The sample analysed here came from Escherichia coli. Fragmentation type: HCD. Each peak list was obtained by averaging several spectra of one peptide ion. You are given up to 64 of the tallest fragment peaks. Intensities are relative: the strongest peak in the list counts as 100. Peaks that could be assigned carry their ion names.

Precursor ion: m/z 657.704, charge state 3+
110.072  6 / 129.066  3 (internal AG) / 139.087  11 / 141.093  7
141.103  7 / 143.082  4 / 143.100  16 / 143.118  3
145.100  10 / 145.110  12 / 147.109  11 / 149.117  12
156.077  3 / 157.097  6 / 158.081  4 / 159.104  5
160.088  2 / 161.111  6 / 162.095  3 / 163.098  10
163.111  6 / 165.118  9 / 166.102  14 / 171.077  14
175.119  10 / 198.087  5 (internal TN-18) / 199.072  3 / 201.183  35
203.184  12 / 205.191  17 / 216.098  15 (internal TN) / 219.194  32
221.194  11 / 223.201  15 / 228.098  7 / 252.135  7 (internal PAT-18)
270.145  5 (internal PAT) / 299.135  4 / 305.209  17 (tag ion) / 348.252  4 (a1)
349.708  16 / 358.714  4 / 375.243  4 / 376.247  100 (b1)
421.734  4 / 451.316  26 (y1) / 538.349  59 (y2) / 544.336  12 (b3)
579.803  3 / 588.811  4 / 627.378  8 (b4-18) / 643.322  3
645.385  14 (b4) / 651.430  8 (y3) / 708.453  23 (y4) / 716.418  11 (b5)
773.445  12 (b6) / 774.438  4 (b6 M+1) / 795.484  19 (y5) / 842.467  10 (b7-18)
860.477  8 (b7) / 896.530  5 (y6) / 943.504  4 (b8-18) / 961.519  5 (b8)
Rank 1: (itraq8)-APATAGSTNTSGISK(itraq8) (almost certain, 99%)
Mods: an iTRAQ 8-plex tag on the N-terminus and an iTRAQ 8-plex tag on K15; Chemical formula: C69[13C]14H143N23[15N]2O29; Matched intensity: 51%; Protein match: Nickel/cobalt homeostasis protein RcnB (rcnB, P64534); Residues the ladder does not order: P2-A3